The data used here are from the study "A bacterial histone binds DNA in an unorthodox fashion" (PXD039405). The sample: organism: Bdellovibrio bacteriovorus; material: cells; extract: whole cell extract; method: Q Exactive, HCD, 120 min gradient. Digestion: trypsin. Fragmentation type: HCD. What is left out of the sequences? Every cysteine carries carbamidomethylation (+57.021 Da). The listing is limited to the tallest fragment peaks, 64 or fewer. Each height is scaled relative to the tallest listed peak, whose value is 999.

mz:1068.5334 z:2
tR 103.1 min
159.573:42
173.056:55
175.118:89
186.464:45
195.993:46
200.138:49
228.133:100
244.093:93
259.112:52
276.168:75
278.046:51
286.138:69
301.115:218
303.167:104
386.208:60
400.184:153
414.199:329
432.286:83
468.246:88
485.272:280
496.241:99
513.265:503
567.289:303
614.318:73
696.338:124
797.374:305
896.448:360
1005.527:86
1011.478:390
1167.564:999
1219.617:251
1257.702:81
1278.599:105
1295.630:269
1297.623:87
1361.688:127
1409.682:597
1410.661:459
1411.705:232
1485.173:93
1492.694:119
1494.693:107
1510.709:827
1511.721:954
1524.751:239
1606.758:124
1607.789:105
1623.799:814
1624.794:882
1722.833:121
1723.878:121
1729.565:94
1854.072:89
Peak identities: 173.056 int(GD); 175.118 y1; 200.138 int(QV-CO); 228.133 int(QV); 244.093 int(DQ); 276.168 y2; 286.138 b3; 301.115 int(GDQ); 400.184 int(GDQV); 414.199 b4; 485.272 a5; 496.241 b5-NH3; 513.265 b5; 567.289 y4; 696.338 y5; 797.374 y6; 896.448 y7; 1011.478 y8; 1167.564 y10; 1278.599 y11-NH3; 1295.630 y11; 1409.682 y12; 1492.694 y13-H2O; 1510.709 y13; 1511.721 y13 isotope; 1606.758 y14-NH3; 1623.799 y14; 1624.794 y14 isotope; 1722.833 y15
Rank 1: IGDQVLTNQGVDVTEQYTR, firm, 99%
PTMs: none; Elemental formula: C90H146N26O34; Precursor mass error: +1.3 ppm; Backbone bonds with an ion: 14 of 18; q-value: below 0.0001